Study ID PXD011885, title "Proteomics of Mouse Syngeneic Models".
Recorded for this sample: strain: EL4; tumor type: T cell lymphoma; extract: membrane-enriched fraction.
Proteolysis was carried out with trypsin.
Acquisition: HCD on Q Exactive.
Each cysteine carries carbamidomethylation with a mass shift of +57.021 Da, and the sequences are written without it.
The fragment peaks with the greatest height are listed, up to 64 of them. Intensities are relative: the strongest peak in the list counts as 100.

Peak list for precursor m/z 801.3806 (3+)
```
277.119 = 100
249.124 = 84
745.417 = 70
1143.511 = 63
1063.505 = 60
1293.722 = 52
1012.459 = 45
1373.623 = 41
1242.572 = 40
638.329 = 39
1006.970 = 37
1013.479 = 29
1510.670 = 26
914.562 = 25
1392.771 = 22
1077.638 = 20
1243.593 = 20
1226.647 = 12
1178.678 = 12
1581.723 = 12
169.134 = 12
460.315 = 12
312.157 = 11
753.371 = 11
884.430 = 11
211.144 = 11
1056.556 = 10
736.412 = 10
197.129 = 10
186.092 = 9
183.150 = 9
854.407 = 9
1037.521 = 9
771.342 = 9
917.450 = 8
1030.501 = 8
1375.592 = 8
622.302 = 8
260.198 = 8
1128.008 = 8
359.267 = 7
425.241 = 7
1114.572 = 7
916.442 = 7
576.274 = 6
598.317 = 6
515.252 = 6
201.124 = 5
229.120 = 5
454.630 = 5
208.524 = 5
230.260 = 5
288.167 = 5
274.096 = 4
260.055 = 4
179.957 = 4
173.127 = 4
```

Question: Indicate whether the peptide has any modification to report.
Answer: None.

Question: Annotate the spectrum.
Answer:
638.329 y5
854.407 y7 +TD
1012.459 y9 +GT
1143.511 y10 +M
1242.572 y11 +V
1373.623 y12 +M
1510.670 y13 +H
1581.723 y14 +A
1006.970 y19^2+
1063.505 y20^2+ +L
1128.008 y21^2+ +E
277.119 b2 +FE
515.252 b10^2+
249.124 a2
173.127 internal-SI-CO
201.124 internal-SI

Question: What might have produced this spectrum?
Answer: FELGSSSIAHMVMGTTDQFSTR (confidence 0.99)
Likely co-fragmented peptide: IPVDTYNNILTVLK, 2+, precursor 801.96. Ions: b2 211.144, y2 260.198, y3 359.267, b4 425.241, y4 460.315, y8 914.562, y9 1077.638, y10 1178.678, y12 1392.771